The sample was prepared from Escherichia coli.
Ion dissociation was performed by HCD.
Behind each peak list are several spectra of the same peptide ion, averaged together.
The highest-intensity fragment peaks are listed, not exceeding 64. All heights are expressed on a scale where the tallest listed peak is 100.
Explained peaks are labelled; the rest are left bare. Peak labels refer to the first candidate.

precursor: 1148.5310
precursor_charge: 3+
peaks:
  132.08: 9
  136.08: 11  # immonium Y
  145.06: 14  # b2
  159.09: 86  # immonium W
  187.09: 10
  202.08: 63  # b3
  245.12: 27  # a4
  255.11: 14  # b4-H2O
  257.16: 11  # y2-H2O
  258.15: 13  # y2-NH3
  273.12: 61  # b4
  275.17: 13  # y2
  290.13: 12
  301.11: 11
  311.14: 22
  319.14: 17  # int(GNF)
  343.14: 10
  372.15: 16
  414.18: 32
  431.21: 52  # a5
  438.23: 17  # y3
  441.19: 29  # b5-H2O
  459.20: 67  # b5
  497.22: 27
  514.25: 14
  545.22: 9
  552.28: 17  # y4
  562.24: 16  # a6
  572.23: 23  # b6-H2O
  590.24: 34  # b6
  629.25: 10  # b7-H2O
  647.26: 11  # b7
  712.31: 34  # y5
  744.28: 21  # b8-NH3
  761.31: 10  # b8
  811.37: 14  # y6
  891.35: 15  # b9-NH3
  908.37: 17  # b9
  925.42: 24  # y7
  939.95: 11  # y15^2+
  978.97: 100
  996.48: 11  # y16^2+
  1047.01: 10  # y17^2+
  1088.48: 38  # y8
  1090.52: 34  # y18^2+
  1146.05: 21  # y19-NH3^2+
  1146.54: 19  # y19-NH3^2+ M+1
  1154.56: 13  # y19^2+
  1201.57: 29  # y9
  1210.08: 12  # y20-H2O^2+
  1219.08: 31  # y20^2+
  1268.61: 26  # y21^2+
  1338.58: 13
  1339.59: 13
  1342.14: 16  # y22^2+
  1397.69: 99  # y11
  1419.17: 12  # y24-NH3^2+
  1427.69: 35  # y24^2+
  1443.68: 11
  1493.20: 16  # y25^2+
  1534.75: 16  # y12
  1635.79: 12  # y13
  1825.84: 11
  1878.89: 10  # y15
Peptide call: SGGAWMGNFVEQSTLNETHPVIYNVC[Carbamidomethyl]NYQK
Estimated confidence: near certain, 99%
Runners-up: n/a
Mods: carbamidomethylation on C26
Monoisotopic mass: 3442.5711 Da
Share of listed intensity explained: 79%
Order not fixed by the main ion series: S1-G2, N16-E17, P20-V21, Q29-K30